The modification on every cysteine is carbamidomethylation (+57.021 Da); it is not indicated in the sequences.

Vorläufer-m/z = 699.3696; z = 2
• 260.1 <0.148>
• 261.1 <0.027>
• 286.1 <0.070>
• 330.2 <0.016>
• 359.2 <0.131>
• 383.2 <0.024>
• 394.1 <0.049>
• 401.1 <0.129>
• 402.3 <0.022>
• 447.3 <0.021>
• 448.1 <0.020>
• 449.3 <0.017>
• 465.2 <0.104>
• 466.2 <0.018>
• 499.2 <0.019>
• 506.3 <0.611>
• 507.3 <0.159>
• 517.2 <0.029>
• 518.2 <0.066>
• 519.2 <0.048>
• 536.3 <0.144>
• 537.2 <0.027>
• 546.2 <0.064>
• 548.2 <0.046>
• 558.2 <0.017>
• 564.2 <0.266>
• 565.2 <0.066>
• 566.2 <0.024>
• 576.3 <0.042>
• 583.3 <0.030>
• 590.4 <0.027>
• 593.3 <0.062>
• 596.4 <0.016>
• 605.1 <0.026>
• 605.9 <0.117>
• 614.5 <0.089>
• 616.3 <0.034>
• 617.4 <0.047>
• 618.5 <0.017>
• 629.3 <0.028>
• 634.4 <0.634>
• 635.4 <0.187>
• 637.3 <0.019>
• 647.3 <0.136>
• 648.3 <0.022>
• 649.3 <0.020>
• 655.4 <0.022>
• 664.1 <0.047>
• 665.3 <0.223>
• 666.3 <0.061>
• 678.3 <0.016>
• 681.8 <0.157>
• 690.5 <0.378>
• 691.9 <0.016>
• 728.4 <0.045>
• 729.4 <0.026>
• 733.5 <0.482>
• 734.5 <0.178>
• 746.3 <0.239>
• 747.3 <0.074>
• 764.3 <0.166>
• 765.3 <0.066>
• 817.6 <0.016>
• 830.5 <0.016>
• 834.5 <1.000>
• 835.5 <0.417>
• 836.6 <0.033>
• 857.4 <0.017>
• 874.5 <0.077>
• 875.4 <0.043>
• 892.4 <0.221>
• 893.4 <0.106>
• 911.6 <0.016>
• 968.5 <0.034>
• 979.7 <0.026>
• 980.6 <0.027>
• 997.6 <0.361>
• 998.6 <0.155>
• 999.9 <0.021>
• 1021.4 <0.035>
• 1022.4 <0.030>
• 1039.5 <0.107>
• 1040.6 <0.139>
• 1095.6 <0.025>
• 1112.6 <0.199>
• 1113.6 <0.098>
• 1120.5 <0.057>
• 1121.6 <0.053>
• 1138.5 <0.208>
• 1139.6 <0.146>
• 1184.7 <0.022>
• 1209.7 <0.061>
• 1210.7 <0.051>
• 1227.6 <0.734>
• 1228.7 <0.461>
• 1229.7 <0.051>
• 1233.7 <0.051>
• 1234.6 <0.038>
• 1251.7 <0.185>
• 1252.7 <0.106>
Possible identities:
1. AVDDYTVQFVLK (confidence 0.99)
PTMs: none; Elemental formula: C65H100N14O20; Calculated mass: 1396.7238 Da; Error: +0.6 ppm; Intensity explained: 84%; Bond coverage: 10 of 11; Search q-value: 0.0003; Source protein: Peptide/nickel transport system substrate-binding protein (HNR31_003347, A0A7V9Z9G4); Position in protein: 159-170; Organism: Thermaerobacillus caldiproteolyticus; Neutral mass: 1396.725 Da; Residues the ladder does not order: A1-V2
Ions assigned: y2 = 260.1; y3 = 359.2; y4 = 506.3; y5 = 634.4; y6 = 733.5; y7 = 834.5; y8 = 997.6; y9 = 1112.6; y10 = 1227.6; y10++ = 614.5; b3 = 286.1; b4 = 401.1; b5 = 564.2; b6 = 665.3; b7 = 764.3; b8 = 892.4; b9 = 1039.5; b10 = 1138.5; b11 = 1251.7; y5-H2O = 616.3; y5-NH3 = 617.4; y8-H2O = 979.7; y8-NH3 = 980.6; y9-NH3 = 1095.6; y10-H2O = 1209.7; b4-H2O = 383.2; b5-H2O = 546.2; b6-H2O = 647.3; b7-H2O = 746.3; b8-H2O = 874.5; b9-H2O = 1021.4; b10-H2O = 1120.5; b11-H2O = 1233.7; a5 = 536.3; parent-H2O++ = 690.5; b4 iso1 = 402.3; y4 iso1 = 507.3; b5 iso1 = 565.2; y5-NH3 iso1 = 618.5; y5 iso1 = 635.4; b6-H2O iso1 = 648.3; b6 iso1 = 666.3; y6 iso1 = 734.5; b7-H2O iso1 = 747.3; b7 iso1 = 765.3; y7 iso1 = 835.5; b8 iso1 = 893.4; y8 iso1 = 998.6; y9 iso1 = 1113.6; b10 iso1 = 1139.6; y10 iso1 = 1228.7; b11 iso1 = 1252.7

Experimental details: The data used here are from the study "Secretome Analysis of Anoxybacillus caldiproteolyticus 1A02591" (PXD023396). Taxonomy: Thermaerobacillus caldiproteolyticus. Recorded for this sample: strain: 1A02591; material: culture supernatant (secretome); medium: casein medium (0.3% casein, 0.2% yeast extract, artificial seawater, pH 7.5); time: 12 h growth at 55°C; extract: TCA/acetone precipitated proteins, trypsin digest; genome: JAEILW000000000. The sample was digested using trypsin. Instrument: LTQ Orbitrap Elite; fragmentation: CID. Expect fragment mass errors of up to 0.5 m/z.